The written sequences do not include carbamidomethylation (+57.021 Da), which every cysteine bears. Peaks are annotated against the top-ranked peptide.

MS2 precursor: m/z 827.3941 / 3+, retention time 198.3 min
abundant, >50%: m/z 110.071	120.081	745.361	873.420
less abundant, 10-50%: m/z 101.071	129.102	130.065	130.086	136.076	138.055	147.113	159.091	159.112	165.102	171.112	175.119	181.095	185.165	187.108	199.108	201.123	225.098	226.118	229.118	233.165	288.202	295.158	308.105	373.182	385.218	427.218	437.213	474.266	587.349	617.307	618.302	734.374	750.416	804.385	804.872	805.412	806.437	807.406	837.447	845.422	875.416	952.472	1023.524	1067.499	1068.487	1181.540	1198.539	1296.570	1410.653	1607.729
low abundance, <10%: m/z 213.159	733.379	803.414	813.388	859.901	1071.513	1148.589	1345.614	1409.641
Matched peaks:
101.071  Imm-Q
120.081  Imm-F
136.076  Imm-Y
171.112  int. LG
175.119  y1
181.095  int. PT-H2O
199.108  int. PT
201.123  int. LD-CO
226.118  int. QP
229.118  int. LD
288.202  y2
373.182  b3
427.218  int. PTLD
437.213  b7++
474.266  y4
587.349  y5
617.307  b5
745.361  b6
750.416  y6
804.385  y14++
837.447  y7
845.422  a7
859.901  y15-NH3++
873.420  b7
952.472  y8
1067.499  y9
1071.513  b9
1181.540  y10
1296.570  y11
1409.641  y12
1410.653  y12 M+1
Possible peptides:
* TRDPFQQPTLDNDDSYLGELR [very high]
Modified residues: none; Molecular formula: C106H162N30O39; Monoisotopic mass: 2479.1615 Da; Error: -0.4 ppm; Observed mass: 2479.160 Da

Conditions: The sample was sourced from Homo sapiens. Sample details: material: ejaculated spermatozoa. The spectra were recorded with HCD fragmentation.